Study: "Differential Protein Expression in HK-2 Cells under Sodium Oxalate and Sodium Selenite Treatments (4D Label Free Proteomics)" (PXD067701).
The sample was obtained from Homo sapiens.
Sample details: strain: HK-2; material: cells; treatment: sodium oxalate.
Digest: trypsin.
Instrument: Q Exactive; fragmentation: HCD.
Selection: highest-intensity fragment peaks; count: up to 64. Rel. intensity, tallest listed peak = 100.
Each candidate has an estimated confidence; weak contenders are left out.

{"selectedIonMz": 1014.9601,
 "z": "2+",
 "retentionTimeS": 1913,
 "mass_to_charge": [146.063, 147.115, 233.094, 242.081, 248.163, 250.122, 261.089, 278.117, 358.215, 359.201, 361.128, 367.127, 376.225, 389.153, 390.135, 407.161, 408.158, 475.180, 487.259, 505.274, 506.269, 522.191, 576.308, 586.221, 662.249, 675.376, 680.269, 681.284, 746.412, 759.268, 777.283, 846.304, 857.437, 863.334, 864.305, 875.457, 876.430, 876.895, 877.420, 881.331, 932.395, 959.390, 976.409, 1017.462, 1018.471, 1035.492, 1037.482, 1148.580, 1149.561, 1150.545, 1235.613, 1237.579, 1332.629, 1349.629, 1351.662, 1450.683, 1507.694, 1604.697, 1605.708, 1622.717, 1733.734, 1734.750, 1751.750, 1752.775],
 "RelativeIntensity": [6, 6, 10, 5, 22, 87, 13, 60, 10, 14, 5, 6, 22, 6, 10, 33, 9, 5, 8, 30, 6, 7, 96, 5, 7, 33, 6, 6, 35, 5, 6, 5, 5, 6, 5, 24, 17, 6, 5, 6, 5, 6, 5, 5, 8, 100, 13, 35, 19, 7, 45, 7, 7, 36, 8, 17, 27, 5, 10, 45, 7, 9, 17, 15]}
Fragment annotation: none
Best candidate: unassigned
Observed mass: 2027.906 Da